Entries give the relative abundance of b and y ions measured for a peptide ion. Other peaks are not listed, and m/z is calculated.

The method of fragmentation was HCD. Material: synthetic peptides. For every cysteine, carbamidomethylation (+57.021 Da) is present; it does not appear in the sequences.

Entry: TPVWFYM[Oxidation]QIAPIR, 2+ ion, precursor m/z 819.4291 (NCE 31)
175.119 -> 184 "y1"
199.108 -> 630 "b2"
298.176 -> 907 "b3"
385.256 -> 627 "y3"
456.293 -> 530 "y4"
484.255 -> 311 "b4"
569.377 -> 197 "y5"
631.324 -> 131 "b5"
670.845 -> 70 "y10^2"
697.436 -> 330 "y6"
768.905 -> 84 "y12^2"
794.387 -> 59 "b6"
844.471 -> 290 "y7"
941.423 -> 53 "b7"
1007.534 -> 850 "y8"
1069.481 -> 49 "b8"
1154.603 -> 997 "y9"
1340.682 -> 1000 "y10"
1439.750 -> 332 "y11"

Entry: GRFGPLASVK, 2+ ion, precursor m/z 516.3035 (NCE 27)
147.113 -> 919 "y1"
214.130 -> 109 "b2"
246.181 -> 347 "y2"
258.140 -> 9 "b5^2"
314.682 -> 41 "b6^2"
333.213 -> 330 "y3"
336.208 -> 60 "y7^2"
350.200 -> 144 "b7^2"
361.198 -> 24 "b3"
393.716 -> 271 "b8^2"
404.250 -> 163 "y4"
409.742 -> 22 "y8^2"
418.220 -> 40 "b4"
443.251 -> 34 "b9^2"
487.793 -> 42 "y9^2"
614.387 -> 58 "y6"
628.357 -> 239 "b6"
671.409 -> 188 "y7"
699.394 -> 452 "b7"
786.426 -> 912 "b8"
818.477 -> 221 "y8"
885.494 -> 1000 "b9"

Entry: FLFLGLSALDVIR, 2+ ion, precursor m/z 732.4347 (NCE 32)
175.119 -> 102 "y1"
261.160 -> 604 "b2"
408.228 -> 348 "b3"
502.298 -> 83 "y4"
686.420 -> 109 "y6"
773.452 -> 406 "y7"
886.536 -> 133 "y8"
943.557 -> 1000 "y9"
1056.641 -> 284 "y10"
1203.710 -> 126 "y11"

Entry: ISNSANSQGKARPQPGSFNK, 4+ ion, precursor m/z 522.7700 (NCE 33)
131.081 -> 22 "y2^2"
147.113 -> 135 "y1"
201.123 -> 195 "b2"
261.156 -> 64 "y2"
408.224 -> 18 "y3"
501.267 -> 45 "y14^3"
515.775 -> 30 "y9^2"
539.281 -> 108 "y15^3"
551.294 -> 112 "y10^2"
552.278 -> 30 "y5"
562.961 -> 166 "y16^3"
591.971 -> 339 "y17^3"
615.341 -> 34 "y11^2"
629.986 -> 499 "y18^3"
643.852 -> 237 "y12^2"
647.989 -> 66 "b19^3"
649.330 -> 98 "y6"
658.996 -> 1000 "y19^3"
707.881 -> 85 "y13^2"
751.397 -> 232 "y14^2"
808.419 -> 358 "y15^2"
843.937 -> 183 "y16^2"
874.442 -> 43 "y8"
887.453 -> 168 "y17^2"

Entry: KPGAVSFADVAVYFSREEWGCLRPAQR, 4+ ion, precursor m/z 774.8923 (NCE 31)
175.119 -> 280 "y1"
226.155 -> 372 "b2"
283.176 -> 42 "b3"
354.214 -> 136 "b4"
370.730 -> 22 "y6^2"
437.227 -> 33 "b9^2"
453.282 -> 182 "b5"
471.267 -> 116 "y4"
486.761 -> 42 "b10^2"
522.280 -> 57 "b11^2"
540.314 -> 45 "b6"
548.939 -> 26 "y13^3"
572.296 -> 361 "y9^2"
636.817 -> 71 "y10^2"
652.316 -> 38 "y15^3"
687.382 -> 26 "b7"
701.338 -> 41 "y11^2"
709.018 -> 37 "y17^3"
742.041 -> 438 "y18^3"
770.396 -> 1000 "b15^2"
780.383 -> 104 "y19^3"
804.062 -> 174 "y20^3"
853.085 -> 244 "y21^3"
873.446 -> 165 "b9"
876.101 -> 40 "b23^3"
882.096 -> 640 "y22^3"
915.118 -> 304 "y23^3"
938.798 -> 156 "y24^3"
957.805 -> 697 "y25^3"
972.515 -> 31 "b10"
974.817 -> 48 "b26^3"
977.489 -> 82 "b18^2"
977.971 -> 125 "y15^2"
990.156 -> 907 "y26^3"
1043.552 -> 70 "b11"
1112.558 -> 49 "y18^2"
1205.590 -> 34 "y20^2"
1322.640 -> 40 "y22^2"

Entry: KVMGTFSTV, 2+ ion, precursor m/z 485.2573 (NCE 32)
118.086 -> 1000 "y1"
219.134 -> 849 "y2"
228.171 -> 114 "b2"
259.144 -> 18 "b5^2"
306.166 -> 46 "y3"
359.211 -> 209 "b3"
416.233 -> 55 "b4"
453.234 -> 21 "y4"
517.280 -> 498 "b5"
664.349 -> 389 "b6"
751.381 -> 266 "b7"
852.428 -> 204 "b8"

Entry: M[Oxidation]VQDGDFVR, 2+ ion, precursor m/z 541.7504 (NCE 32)
175.119 -> 198 "y1"
247.111 -> 250 "b2"
274.187 -> 69 "y2"
297.156 -> 3 "y5^2"
375.170 -> 108 "b3"
418.698 -> 20 "y7^2"
421.256 -> 339 "y3"
536.283 -> 55 "y4"
593.304 -> 511 "y5"
708.331 -> 589 "y6"
836.390 -> 1000 "y7"
935.458 -> 160 "y8"

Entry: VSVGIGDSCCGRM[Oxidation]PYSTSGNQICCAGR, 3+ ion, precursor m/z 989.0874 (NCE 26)
175.119 -> 25 "y1"
187.108 -> 223 "b2"
232.140 -> 84 "y2"
286.176 -> 29 "b3"
303.178 -> 46 "y3"
343.198 -> 363 "b4"
456.282 -> 164 "b5"
463.208 -> 93 "y4"
561.743 -> 22 "y10^2"
623.239 -> 259 "y5"
624.777 -> 20 "b12^2"
628.330 -> 35 "b7"
655.782 -> 37 "y12^2"
698.294 -> 68 "b13^2"
715.362 -> 21 "b8"
736.323 -> 158 "y6"
785.840 -> 187 "y14^2"
828.352 -> 55 "b15^2"
859.358 -> 39 "y15^2"
864.381 -> 83 "y7"
871.868 -> 23 "b16^2"
922.392 -> 15 "b17^2"
965.908 -> 81 "b18^2"
965.919 -> 81 "y17^2"
978.424 -> 69 "y8"
1035.446 -> 182 "y9"
1045.935 -> 92 "y18^2"
1051.440 -> 21 "b20^2"
1115.470 -> 39 "b21^2"
1122.478 -> 193 "y10"
1125.950 -> 97 "y19^2"
1169.466 -> 247 "y20^2"
1223.526 -> 543 "y11"
1226.980 -> 182 "y21^2"
1248.546 -> 43 "b12"
1255.490 -> 1000 "y22^2"
1310.558 -> 189 "y12"
1312.032 -> 121 "y23^2"
1332.042 -> 53 "b24^2"
1340.543 -> 408 "y24^2"
1390.077 -> 80 "y25^2"
1395.581 -> 64 "b13"
1433.593 -> 27 "y26^2"
1473.621 -> 25 "y13"
1570.674 -> 54 "y14"

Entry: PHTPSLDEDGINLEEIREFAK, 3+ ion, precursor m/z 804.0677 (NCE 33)
147.113 -> 176 "y1"
183.113 -> 27 "y3^2"
218.150 -> 60 "y2"
235.119 -> 1000 "b2"
336.167 -> 146 "b3"
365.218 -> 35 "y3"
520.251 -> 31 "b5"
624.833 -> 54 "y10^2"
650.362 -> 69 "y5"
709.886 -> 52 "y12^2"
763.446 -> 48 "y6"
831.920 -> 56 "y14^2"
892.489 -> 81 "y7"
989.492 -> 46 "y17^2"
1021.531 -> 135 "y8"
1038.018 -> 282 "y18^2"
1049.453 -> 57 "b10"
1088.542 -> 136 "y19^2"
1134.615 -> 70 "y9"
1248.658 -> 127 "y10"
1418.764 -> 68 "y12"

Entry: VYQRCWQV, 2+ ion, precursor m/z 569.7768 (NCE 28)
118.086 -> 108 "y1"
246.145 -> 191 "y2"
263.139 -> 425 "b2"
391.198 -> 300 "b3"
447.208 -> 197 "b6^2"
511.237 -> 346 "b7^2"
520.243 -> 233 "y7^2"
547.299 -> 290 "b4"
707.329 -> 341 "b5"
748.356 -> 223 "y5"
876.414 -> 1000 "y6"
893.409 -> 687 "b6"
1021.467 -> 202 "b7"
1039.478 -> 403 "y7"

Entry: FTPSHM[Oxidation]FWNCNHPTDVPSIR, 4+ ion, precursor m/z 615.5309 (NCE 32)
175.119 -> 174 "y1"
236.648 -> 118 "y4^2"
249.123 -> 428 "b2"
288.203 -> 186 "y2"
375.235 -> 75 "y3"
442.745 -> 214 "y8^2"
472.288 -> 497 "y4"
511.275 -> 96 "y9^2"
571.356 -> 480 "y5"
582.750 -> 30 "b9^2"
648.312 -> 97 "y11^2"
676.305 -> 388 "y16^3"
686.383 -> 133 "y6"
705.316 -> 448 "y17^3"
705.333 -> 448 "y12^2"
737.667 -> 859 "y18^3"
771.349 -> 93 "y19^3"
787.431 -> 129 "y7"
798.373 -> 235 "y13^2"
871.907 -> 276 "y14^2"
884.484 -> 1000 "y8"
945.425 -> 130 "y15^2"
994.414 -> 35 "b16^2"
1021.543 -> 75 "y9"